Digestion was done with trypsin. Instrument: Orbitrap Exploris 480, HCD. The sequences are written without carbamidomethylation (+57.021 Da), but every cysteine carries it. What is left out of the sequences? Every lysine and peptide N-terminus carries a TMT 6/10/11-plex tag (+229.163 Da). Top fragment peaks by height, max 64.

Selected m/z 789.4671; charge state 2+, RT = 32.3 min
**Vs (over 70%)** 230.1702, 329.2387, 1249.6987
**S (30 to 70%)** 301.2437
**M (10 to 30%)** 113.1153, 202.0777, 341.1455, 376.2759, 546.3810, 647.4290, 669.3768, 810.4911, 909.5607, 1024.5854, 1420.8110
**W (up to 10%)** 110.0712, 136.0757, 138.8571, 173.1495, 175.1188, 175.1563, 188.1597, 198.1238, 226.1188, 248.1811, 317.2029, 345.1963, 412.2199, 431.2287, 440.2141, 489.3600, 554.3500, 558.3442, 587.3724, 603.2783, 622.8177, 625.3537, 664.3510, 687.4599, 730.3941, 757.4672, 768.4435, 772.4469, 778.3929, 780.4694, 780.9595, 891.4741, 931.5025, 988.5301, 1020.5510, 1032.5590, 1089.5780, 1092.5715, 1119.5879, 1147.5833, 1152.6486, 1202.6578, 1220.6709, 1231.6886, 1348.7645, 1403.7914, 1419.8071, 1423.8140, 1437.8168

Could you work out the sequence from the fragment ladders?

Precursor record: m/z 789.4671 | charge 2+ | neutral mass 1576.920 Da.

y ladder (C-terminus first), start = water + proton (19.018):
y1 376.2759: +357.2581 = K(+229.16)
y2 489.3600: +113.0841 = L/I
y3 546.3810: +57.0210 = G
y4 647.4290: +101.0480 = T
y5 810.4911: +163.0621 = Y
y6 909.5607: +99.0696 = V
y7 1024.5854: +115.0247 = D
y8 1152.6486: +128.0632 = Q
y9 1249.6987: +97.0501 = P
Step from the last y ion to MH+: 328.23 = V with the terminal +229.16

Series: b; read from: N-terminus; start: a proton (1.007):
b1 329.2387: +328.2314 = V with the terminal +229.16
b3 554.3500: +225.1113 = a gap that could be P + Q
b4 669.3768: +115.0268 = D
b5 768.4435: +99.0667 = V
b6 931.5025: +163.0590 = Y
b7 1032.5590: +101.0565 = T
b8 1089.5780: +57.0190 = G
b9 1202.6578: +113.0798 = L/I
Last b ion to MH+ minus water: 357.26 = K(+229.16)

The matched sequence, VPQDVYTGLK, has a theoretical mass of 1576.923 Da. Note that the steps do not separate L from I.

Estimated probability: 99%
Assigned peaks: 136.0757: imm Y | 198.1238: int. PQ-28 | 226.1188: int. PQ | 230.1702: intact tag | 301.2437: a1 | 329.2387: b1 | 341.1455: int. PQD | 376.2759: y1 | 440.2141: int. PQDV | 489.3600: y2 | 546.3810: y3 | 554.3500: b3 | 603.2783: int. PQDVY | 625.3537: y9^2 | 647.4290: y4 | 669.3768: b4 | 768.4435: b5 | 780.4694: p-18^2 | 780.9595: p-17^2 | 810.4911: y5 | 909.5607: y6 | 931.5025: b6 | 1024.5854: y7 | 1032.5590: b7 | 1089.5780: b8 | 1152.6486: y8 | 1202.6578: b9 | 1231.6886: y9-18 | 1249.6987: y9